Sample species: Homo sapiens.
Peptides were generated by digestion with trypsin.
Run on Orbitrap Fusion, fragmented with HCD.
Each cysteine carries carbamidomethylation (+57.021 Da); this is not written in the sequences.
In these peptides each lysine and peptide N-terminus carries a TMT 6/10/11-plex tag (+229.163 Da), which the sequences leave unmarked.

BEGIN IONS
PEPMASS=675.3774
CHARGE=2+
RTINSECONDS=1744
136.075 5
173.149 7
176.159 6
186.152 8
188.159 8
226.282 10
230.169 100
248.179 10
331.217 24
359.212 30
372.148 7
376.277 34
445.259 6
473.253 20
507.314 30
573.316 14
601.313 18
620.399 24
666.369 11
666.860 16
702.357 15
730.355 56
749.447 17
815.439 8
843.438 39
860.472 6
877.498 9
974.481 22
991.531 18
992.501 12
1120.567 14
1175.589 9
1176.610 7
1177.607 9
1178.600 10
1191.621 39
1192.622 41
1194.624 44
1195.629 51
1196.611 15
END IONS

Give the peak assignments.
cleaved tag at 230.169; b4 at 730.355; b5 at 843.438; y1 at 376.277; b1 at 359.212; y2 at 507.314; a1 at 331.217; y3 at 620.399; b6 at 974.481; b2 at 473.253; b3 at 601.313; y6 at 991.531; y4 at 749.447; prec-NH3^2 at 666.860; a4 at 702.357; a3 at 573.316; prec-H2O^2 at 666.369; y5 at 877.498; a5 at 815.439; NQE internal at 372.148; a2 at 445.259; y5-NH3 at 860.472

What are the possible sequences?
ENQELMK 99%

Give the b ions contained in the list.
b1, b2, b3, b4, b5 and b6.

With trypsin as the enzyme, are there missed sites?
No, none.

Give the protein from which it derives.
Nestin (NES, P48681), residues 631 to 637.

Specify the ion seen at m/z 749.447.
The annotation at m/z 749.447 is y4, which stands for the last 4 residues (ELMK), charge 1+.